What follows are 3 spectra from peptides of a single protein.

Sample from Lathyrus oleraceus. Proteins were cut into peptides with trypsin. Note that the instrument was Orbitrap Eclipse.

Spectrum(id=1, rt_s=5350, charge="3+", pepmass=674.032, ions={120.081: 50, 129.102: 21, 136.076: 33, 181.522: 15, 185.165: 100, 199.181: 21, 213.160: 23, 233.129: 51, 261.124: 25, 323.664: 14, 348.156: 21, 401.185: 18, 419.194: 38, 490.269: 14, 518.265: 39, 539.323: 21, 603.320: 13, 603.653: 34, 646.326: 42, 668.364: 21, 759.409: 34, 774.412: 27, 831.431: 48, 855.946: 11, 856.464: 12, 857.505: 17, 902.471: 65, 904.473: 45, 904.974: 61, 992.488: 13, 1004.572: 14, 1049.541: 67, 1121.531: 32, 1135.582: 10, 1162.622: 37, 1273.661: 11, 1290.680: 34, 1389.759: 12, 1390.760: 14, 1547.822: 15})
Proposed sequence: VIPYSAVQLFAYETYKK (firm)
Marked peaks:
y4	539.323
y5 +E	668.364
y6 +Y	831.431
y7 +A	902.471
y8 +F	1049.541
y9 +L	1162.622
y10 +Q	1290.680
y11 +V	1389.759
y13 +SA	1547.822
y13 2+	774.412
y14 2+ +Y	855.946
y15 2+ +P	904.473
y15 3+	603.320
b2 +VI	213.160
y1-H2O	129.102
y10-NH3	1273.661
a2	185.165
int(PY-CO)	233.129
int(PY)	261.124
int(PYS)	348.156
int(PYSA)	419.194
int(PYSAV)	518.265
int(PYSAVQ)	646.326
imm. F	120.081
imm. Y	136.076
y15 2+ isotope	904.974
y11 isotope	1390.760

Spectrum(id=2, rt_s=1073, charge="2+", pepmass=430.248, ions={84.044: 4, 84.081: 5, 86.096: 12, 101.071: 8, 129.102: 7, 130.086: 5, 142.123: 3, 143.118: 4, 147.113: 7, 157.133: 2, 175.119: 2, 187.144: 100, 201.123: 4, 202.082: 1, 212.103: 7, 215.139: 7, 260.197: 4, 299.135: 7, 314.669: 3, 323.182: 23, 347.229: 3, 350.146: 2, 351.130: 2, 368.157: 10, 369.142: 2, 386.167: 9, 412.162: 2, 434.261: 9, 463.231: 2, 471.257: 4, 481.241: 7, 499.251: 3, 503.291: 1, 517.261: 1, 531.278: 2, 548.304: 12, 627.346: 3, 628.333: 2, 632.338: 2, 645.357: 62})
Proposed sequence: TLPNSSIK (firm)
Marked peaks:
y1 +K	147.113
y2 +I	260.197
y3 +S	347.229
y4 +S	434.261
y5 +N	548.304
y6 +P	645.357
y6 2+	323.182
b2 +TL	215.139
y1-H2O	129.102
y1-NH3	130.086
y5-NH3	531.278
y6-H2O	627.346
y6-NH3	628.333
y6-NH3 2+	314.669
a2	187.144
int(SI)	201.123
int(NS)	202.082
int(PN)	212.103
int(PNS)	299.135
int(PNSS)	386.167
int(PNSSI)	499.251
imm. K-NH3	84.081
imm. L/I	86.096

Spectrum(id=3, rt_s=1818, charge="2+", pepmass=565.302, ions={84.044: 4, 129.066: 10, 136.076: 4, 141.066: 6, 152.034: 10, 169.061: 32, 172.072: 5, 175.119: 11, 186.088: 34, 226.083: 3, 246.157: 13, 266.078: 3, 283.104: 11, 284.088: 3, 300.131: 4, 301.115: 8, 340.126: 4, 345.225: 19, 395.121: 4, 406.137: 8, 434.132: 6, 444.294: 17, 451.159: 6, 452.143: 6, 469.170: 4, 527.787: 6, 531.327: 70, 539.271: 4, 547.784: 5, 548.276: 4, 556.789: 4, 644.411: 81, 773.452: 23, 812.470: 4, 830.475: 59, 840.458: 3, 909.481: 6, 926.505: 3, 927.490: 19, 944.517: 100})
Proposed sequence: GQNGELSVVAR (firm)
Marked peaks:
y1 +R	175.119
y2 +A	246.157
y3 +V	345.225
y4 +V	444.294
y5 +S	531.327
y6 +L	644.411
y7 +E	773.452
y8 +G	830.475
y9 +N	944.517
b2 +GQ	186.088
b3 +N	300.131
y8-H2O	812.470
y9-H2O	926.505
y9-NH3	927.490
y10-H2O 2+	527.787
b2-NH3	169.061
b3-NH3	283.104
b4-NH3	340.126
b5-NH3	469.170
p-NH3 2+	556.789
int(NG)	172.072
int(NGE)	301.115
imm. E-H2O	84.044

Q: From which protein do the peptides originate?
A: Uncharacterized protein (KIW84_034204, A0A9D4Y2V5, Pisum sativum).

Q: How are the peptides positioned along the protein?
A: VIPYSAVQLFAYETYKK (181-197), GQNGELSVVAR (201-211), TLPNSSIK (363-370).

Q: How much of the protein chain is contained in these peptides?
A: 9%, that is 36 of 406 residues.